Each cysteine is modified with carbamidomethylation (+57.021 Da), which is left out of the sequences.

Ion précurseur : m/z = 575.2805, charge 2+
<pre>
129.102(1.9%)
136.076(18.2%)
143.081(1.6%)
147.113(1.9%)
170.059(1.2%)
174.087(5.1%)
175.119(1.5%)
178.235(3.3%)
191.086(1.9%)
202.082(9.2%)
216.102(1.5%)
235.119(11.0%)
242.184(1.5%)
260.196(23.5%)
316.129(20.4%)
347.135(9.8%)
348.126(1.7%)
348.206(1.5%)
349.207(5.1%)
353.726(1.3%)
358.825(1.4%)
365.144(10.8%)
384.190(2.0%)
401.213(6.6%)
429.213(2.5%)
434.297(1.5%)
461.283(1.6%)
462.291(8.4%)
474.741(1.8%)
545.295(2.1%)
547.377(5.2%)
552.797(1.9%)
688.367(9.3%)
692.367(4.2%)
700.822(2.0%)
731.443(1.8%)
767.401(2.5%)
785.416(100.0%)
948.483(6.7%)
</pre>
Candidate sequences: {"NSYPSSIPER": 0.99}
Chemical formula: C49H76N14O18
Calculated mass: 1148.5462 Da
Error: +0.2 ppm
Bonds covered: 5 of 9
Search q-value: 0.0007
Residues whose order the peaks leave open: N1-S2, S5-I7, P8-E9
Identified fragments:
- 785.416: y7
- 136.076: imm Y
- 365.144: b3
- 347.135: b3-H2O
- 688.367: y6
- 202.082: b2
- 948.483: y8
- 401.213: y3
- 174.087: a2
- 767.401: y7-H2O
- 384.190: y3-NH3
- 474.741: y8++
- 175.119: y1

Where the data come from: The study covers Spodoptera frugiperda and Trichoplusia ni. Sample details: strain: High Five; material: cells; extract: tryptic peptides, high pH reversed-phase prefractionated; method: MaxQuant Andromeda peak list, HCD FTMS. The digesting enzyme was trypsin. Fragment peaks have been charge-reduced to 1+ wherever their charge could be determined.